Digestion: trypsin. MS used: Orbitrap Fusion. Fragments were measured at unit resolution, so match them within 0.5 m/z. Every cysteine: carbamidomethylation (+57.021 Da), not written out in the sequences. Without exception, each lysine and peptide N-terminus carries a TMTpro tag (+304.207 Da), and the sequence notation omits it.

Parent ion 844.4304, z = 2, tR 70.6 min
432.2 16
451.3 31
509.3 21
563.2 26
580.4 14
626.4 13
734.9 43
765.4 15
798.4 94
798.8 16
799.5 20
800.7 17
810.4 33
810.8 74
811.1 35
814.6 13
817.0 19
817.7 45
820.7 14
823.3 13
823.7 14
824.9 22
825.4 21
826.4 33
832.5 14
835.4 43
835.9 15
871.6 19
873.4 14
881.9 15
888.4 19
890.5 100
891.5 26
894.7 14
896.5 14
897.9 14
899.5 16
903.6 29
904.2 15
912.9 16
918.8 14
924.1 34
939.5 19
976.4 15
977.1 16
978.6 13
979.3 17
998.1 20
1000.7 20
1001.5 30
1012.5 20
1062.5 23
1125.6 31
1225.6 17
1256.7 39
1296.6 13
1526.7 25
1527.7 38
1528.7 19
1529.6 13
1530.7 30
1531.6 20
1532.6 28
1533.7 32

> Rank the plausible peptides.
* SAYGDTIIMPCR: 0.99

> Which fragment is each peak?
432.2 → y3
563.2 → y4
890.5 → y7
1062.5 → y9
1225.6 → y10
1296.6 → y11
626.4 → b3
798.4 → b5
899.5 → b6
1012.5 → b7
1125.6 → b8
1256.7 → b9
835.4 → precursor-18(2+)
891.5 → y7 isotope

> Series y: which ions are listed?
y3, y4, y7, y9, y10 and y11.

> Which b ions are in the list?
b3, b5, b6, b7, b8 and b9.

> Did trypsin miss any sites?
Zero missed sites.